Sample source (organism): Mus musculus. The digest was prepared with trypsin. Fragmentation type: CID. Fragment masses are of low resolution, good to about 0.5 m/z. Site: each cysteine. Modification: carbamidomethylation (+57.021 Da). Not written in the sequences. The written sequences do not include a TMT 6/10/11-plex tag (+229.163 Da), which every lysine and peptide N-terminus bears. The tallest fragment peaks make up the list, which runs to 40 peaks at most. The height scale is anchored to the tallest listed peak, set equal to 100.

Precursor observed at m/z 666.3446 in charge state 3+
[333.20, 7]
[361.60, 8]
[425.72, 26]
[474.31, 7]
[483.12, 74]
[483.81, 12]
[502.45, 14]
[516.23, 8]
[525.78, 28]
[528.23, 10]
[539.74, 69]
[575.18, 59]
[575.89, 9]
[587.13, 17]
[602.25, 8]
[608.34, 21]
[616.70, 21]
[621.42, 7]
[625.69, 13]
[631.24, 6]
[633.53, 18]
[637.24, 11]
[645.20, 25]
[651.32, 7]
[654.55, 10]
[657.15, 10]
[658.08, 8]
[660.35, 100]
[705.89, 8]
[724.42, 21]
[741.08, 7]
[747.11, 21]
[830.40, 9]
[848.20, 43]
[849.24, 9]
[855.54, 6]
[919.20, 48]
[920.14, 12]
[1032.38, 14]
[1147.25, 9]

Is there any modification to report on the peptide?
None to report.

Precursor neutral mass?
1996.012 Da, which is the difference m/z − 1.00728 multiplied by 3.

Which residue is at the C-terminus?
R, that is, arginine.

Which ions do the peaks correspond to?
parent-H2O+++ 660.35
b7++ 483.12
b8++ 539.74
b9++ 575.18
y8 919.20
y7 848.20
b6++ 425.72
b10-H2O++ 616.70
y6 747.11
y5 587.13
y9 1032.38
b10++ 625.69
y8 isotope 920.14
a4 637.24
b3 528.23
y7 isotope 849.24
y10 1147.25
y4 516.23
b11++ 705.89
b5++ 361.60
b4++ 333.20
b12++ 741.08
b14++ 855.54

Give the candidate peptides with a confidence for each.
LNAHGQDIATCANNLR (almost certain, 99%)